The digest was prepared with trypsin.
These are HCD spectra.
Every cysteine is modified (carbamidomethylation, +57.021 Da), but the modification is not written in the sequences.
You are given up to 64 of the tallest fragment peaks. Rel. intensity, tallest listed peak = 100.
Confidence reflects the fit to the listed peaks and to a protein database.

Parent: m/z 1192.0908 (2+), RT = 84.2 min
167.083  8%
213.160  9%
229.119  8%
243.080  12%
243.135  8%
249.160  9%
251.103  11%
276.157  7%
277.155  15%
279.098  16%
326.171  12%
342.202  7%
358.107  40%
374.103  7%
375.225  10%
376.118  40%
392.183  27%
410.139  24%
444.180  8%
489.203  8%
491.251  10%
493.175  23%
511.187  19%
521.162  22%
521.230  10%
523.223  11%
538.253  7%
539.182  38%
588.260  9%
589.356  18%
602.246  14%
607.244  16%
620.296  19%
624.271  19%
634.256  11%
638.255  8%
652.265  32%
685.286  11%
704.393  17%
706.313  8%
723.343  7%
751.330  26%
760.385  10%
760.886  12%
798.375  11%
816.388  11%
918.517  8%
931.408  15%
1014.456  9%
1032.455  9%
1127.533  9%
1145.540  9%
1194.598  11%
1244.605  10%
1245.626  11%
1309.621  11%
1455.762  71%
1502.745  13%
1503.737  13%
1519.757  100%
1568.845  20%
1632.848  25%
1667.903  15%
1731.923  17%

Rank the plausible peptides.
#1 EMDYIVLPIDM[+15.9949]ETIDTLVEK	very strong, 99%

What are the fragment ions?
213.160 (int(IV)); 229.119 (int(ID)); 243.080 (b2-H2O); 249.160 (int(YI-CO)); 251.103 (int(DY-CO)); 276.157 (y2); 277.155 (int(YI)); 279.098 (int(DY)); 326.171 (int(PID)); 342.202 (int(LVE)); 358.107 (b3-H2O); 375.225 (y3); 376.118 (b3); 392.183 (int(DYI)); 410.139 (int(MDY)); 491.251 (int(DYIV)); 511.187 (a4); 523.223 (int(MDYI)); 539.182 (b4); 589.356 (y5); 624.271 (a5); 634.256 (b5-H2O); 652.265 (b5); 704.393 (y6); 723.343 (a6); 751.330 (b6); 760.385 (y13^2+); 760.886 (y13^2+ M+1); 918.517 (y8); 1194.598 (y10); 1245.626 (y11-CH4SO); 1309.621 (y11); 1455.762 (y13-CH4SO); 1502.745 (y13-NH3); 1503.737 (y13-NH3 M+1); 1519.757 (y13); 1568.845 (y14-CH4SO); 1632.848 (y14); 1731.923 (y15)

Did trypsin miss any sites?
No.

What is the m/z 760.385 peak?
m/z 760.385 corresponds to y13^2+, i.e. the last 13 residues (PIDMETIDTLVEK), charge 2+.